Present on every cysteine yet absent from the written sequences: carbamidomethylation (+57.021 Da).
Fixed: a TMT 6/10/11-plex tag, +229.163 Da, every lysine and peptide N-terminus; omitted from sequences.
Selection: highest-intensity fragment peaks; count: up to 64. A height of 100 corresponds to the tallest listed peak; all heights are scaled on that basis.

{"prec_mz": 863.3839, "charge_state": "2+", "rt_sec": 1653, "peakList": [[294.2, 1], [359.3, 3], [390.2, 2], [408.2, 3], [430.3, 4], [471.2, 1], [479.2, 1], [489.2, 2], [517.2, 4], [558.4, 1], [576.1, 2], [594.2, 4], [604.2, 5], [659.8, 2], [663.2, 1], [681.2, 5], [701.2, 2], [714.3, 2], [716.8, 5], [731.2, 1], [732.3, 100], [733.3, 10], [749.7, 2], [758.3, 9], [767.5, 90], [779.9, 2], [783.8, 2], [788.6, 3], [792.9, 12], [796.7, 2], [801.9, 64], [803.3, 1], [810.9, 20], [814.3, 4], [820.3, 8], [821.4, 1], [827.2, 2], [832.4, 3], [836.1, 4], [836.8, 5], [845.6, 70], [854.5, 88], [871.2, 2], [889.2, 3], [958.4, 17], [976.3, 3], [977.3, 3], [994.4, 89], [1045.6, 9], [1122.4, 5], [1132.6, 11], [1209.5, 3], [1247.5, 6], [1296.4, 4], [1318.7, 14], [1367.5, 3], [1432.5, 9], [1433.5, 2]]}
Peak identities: y(4) at 408.2, y(6) +DA at 594.2, y(7) +S at 681.2, y(10) +PES at 994.4, y(11) +Q at 1122.4, y(12) +S at 1209.5, y(13) +S at 1296.4, y(14) +A at 1367.5, b(1) +E at 359.3, b(2) +A at 430.3, b(3) +S at 517.2, b(4) +S at 604.2, b(5) +Q at 732.3, b(7) +PE at 958.4, b(8) +S at 1045.6, b(9) +S at 1132.6, b(10) +D at 1247.5, b(11) +A at 1318.7, b(12) +N at 1432.5, y(4)-H2O at 390.2, y(7)-H2O at 663.2, y(10)-H2O at 976.3, b(5)-H2O at 714.3, a(3) at 489.2, p-H2O²⁺ at 854.5, b(5) M+1 at 733.3, b(12) M+1 at 1433.5
Proposed peptide: EASSQPESSDANTSS, secure
Molecular formula: C64[13C]4H109N18[15N]O33; Calculated mass: 1724.7540 Da; Intensity explained: 56%; Protein match: cAMP-dependent protein kinase inhibitor gamma (Pkig, O70139); Position in protein: 62-76; Neutral mass: 1724.753 Da; Order not fixed by the main ion series: P6-E7, T13-S15

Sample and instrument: The material is from Mus musculus. The protease here was trypsin. Fragmentation was done with CID. The fragment scans are low resolution (about ±0.5 m/z).